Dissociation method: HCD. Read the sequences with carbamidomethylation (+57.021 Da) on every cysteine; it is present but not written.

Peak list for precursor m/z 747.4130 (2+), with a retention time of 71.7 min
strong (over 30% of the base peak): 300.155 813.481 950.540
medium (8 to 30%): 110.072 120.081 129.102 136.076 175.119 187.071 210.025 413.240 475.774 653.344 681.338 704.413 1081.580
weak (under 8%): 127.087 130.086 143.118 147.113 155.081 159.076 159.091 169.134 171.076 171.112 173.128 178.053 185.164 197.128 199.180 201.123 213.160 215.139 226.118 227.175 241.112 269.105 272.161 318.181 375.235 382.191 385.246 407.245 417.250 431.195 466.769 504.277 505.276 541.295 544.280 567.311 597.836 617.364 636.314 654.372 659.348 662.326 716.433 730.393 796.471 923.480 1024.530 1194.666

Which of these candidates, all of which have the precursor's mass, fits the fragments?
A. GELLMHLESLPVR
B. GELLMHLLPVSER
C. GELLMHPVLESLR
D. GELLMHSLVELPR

Option: C; peptide: GELLMHPVLESLR.

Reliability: 0.99
Assigned peaks: 175.119 is y1, 375.235 is y3, 504.277 is y4, 617.364 is y5, 716.433 is y6, 813.481 is y7, 407.245 is y7²⁺, 950.540 is y8, 475.774 is y8²⁺, 1081.580 is y9, 541.295 is y9²⁺, 1194.666 is y10, 597.836 is y10²⁺, 654.372 is y11²⁺, 187.071 is b2, 300.155 is b3, 413.240 is b4, 544.280 is b5, 681.338 is b6, 466.769 is y8-H2O²⁺, 159.076 is a2, 272.161 is a3, 385.246 is a4, 653.344 is a6, 169.134 is int. PV-CO, 173.128 is int. SL-CO, 185.164 is int. VL-CO, 197.128 is int. PV, 199.180 is int. LL-CO, 201.123 is int. SL, 213.160 is int. VL, 227.175 is int. LL, 241.112 is int. MH-CO, 269.105 is int. MH, 382.191 is int. LMH, 110.072 is imm(H)